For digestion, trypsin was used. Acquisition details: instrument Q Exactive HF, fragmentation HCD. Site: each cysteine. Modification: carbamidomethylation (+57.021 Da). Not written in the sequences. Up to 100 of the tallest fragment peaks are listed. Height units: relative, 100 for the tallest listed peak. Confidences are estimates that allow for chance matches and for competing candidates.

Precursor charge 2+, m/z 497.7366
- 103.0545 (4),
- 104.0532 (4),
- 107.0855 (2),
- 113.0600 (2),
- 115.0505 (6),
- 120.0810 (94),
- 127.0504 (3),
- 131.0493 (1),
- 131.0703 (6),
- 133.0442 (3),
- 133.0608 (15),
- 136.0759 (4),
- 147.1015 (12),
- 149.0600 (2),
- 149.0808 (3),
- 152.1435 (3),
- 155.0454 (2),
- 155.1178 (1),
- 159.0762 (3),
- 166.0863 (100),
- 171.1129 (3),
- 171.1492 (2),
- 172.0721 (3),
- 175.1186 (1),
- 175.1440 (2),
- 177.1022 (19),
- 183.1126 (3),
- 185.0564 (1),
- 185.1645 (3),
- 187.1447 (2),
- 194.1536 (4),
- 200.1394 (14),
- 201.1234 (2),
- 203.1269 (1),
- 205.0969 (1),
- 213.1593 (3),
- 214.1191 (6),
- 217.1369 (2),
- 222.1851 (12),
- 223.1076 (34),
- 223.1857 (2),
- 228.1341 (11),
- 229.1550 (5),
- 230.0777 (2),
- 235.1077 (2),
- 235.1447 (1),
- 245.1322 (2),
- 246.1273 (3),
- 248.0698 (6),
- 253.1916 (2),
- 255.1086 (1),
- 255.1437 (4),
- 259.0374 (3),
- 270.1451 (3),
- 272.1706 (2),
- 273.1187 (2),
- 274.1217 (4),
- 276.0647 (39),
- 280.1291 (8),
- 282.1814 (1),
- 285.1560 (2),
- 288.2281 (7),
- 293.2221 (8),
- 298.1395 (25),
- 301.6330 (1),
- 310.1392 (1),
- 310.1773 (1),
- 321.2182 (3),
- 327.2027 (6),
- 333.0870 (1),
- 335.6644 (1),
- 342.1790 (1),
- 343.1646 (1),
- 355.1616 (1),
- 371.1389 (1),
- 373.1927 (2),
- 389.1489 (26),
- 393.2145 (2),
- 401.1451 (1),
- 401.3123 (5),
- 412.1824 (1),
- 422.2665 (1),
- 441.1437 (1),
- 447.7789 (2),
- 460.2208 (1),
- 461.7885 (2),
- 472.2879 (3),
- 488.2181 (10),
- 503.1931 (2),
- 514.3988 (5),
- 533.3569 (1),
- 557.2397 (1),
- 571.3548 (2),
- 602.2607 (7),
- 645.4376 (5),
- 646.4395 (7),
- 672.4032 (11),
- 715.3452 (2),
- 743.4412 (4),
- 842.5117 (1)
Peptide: DCLVNIGGF (99%)
Error: -0.3 ppm | Neutral mass: 993.459 Da | Cleavage: one end was not made by the enzyme | Order taken from the database: D1-C2
Fragment matches: 166.0863 (y1); 223.1076 (y2); 280.1291 (y3); 393.2145 (y4); 276.0647 (b2); 389.1489 (b3); 488.2181 (b4); 602.2607 (b5); 715.3452 (b6); 205.0969 (y2-H2O); 371.1389 (b3-H2O); 248.0698 (a2); 460.2208 (a4); 115.0505 (internal GG); 171.1129 (internal IG); 185.1645 (internal LV-CO); 200.1394 (internal NI-CO); 213.1593 (internal LV); 214.1191 (internal VN); 228.1341 (internal NI); 246.1273 (internal CL-CO); 274.1217 (internal CL); 285.1560 (internal NIG); 327.2027 (internal LVN); 342.1790 (internal NIGG); 373.1927 (internal CLV); 120.0810 (F immonium); 133.0442 (C(cam) immonium)